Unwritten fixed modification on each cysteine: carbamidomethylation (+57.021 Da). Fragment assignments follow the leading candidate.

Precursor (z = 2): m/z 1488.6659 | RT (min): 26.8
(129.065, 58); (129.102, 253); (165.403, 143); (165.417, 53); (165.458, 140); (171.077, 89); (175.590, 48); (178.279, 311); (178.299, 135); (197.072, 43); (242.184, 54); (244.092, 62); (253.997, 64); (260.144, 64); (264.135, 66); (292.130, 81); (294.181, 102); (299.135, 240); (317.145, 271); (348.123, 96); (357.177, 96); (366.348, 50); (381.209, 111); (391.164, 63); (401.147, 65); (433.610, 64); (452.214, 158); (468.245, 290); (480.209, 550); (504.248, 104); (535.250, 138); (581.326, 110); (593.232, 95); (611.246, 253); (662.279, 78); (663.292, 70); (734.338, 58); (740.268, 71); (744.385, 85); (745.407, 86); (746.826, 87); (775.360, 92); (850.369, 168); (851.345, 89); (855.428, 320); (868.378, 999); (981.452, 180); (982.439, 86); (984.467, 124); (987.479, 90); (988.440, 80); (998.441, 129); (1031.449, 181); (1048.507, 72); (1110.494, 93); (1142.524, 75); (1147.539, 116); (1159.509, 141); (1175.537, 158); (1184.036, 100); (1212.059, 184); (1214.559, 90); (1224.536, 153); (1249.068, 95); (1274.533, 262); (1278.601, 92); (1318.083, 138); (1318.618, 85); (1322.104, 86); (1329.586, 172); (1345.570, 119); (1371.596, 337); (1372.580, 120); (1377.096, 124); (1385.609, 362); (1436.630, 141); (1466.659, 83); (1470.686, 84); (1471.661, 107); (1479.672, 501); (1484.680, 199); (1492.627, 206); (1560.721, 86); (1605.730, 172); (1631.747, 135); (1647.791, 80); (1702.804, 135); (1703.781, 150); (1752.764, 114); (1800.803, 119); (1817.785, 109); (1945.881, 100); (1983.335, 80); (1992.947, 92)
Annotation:
ion	m/z
b7	868.378
b4	480.209
precursor-H2O^2+	1479.672
b23^2+	1385.609
y12	1371.596
b3	317.145
b10	1274.533
b5	611.246
b3-H2O	299.135
b12	1492.627
y13	1484.680
b20^2+	1212.059
b8	1031.449
y9	981.452
b13	1605.730
b7-H2O	850.369
a4	452.214
y11	1224.536
b9	1159.509
y24-NH3^2+	1436.630
y14	1631.747
y15	1702.804
b16^2+	998.441
b23-NH3^2+	1377.096
b11	1345.570
y16-NH3	1800.803
b19^2+	1147.539
b14	1752.764
y17	1945.881
internal NEL	357.177
internal TMD	348.123
b5-H2O	593.232
y21^2+	1249.068
y10	1110.494
b2-H2O	171.077
b7-NH3	851.345
b12^2+	746.826
y22-NH3^2+	1322.104
y13-H2O	1466.659
internal QY	292.130
y7	740.268
internal QY-CO	264.135
internal MK	260.144
internal QD	244.092
y13-NH3^2+	734.338
internal LK	242.184
Suggested sequence: STQYMKEYQDAFLFNELKGETMDTS - 0.99
Modified residues: none
Calculated mass: 2975.3205 Da
Error: -1.1 ppm
Intensity explained: 60%
Bond coverage: 17 of 24
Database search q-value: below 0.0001
From protein: RuvB-like 2 (Ruvbl2, Q9WTM5)
Protein positions: 439-463
Measured neutral mass: 2975.317 Da
Order not shown by the fragments: S1-Q3, K6-E7, L17-K18, T21-D23, T24-S25

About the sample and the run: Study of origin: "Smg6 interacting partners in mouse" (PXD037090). Source organism: Mus musculus. The sample: material: chromatoid body from testis; genotype: Smg6 germ-cell conditional knockout (Ngn3-Cre); extract: DDX4 immunoprecipitation (chromatoid body isolation). Digestion enzyme: trypsin. These are HCD spectra acquired on LTQ Orbitrap Elite.